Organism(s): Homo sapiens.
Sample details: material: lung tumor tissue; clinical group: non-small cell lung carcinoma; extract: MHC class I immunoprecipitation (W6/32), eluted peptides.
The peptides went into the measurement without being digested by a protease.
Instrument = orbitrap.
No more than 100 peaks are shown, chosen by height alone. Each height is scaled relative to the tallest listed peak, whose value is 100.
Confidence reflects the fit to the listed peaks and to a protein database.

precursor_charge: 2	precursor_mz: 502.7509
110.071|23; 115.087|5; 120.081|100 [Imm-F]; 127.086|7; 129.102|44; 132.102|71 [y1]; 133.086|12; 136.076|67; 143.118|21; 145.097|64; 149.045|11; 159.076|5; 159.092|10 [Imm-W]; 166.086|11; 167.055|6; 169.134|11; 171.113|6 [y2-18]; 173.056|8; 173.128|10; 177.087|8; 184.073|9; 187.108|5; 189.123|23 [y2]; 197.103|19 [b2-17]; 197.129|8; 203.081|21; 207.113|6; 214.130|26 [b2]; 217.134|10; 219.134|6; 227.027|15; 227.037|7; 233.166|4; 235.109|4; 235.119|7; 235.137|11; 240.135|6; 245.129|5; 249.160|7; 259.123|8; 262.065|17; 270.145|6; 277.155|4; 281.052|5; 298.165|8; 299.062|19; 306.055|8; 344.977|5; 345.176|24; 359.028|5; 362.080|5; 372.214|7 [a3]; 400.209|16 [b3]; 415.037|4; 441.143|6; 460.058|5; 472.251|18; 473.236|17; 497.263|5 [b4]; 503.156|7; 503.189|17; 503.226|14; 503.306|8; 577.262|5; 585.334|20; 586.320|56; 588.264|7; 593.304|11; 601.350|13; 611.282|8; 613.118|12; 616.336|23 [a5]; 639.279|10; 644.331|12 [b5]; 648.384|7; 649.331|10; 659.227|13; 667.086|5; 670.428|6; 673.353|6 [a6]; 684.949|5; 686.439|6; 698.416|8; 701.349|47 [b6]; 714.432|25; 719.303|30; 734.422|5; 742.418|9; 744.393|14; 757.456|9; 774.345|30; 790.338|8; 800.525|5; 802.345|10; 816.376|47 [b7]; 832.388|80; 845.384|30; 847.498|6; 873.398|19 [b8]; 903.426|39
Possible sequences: {"GRWPFGDGL": "99%"}
Modified residues: none; Molecular formula: C47H65N13O12; Theoretical neutral mass: 1003.4876 Da; Share of listed intensity explained: 28%; Cleavages seen: 7 of 8; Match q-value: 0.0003; Protein: Probable G-protein coupled receptor 25 (GPR25, O00155); Species: Homo sapiens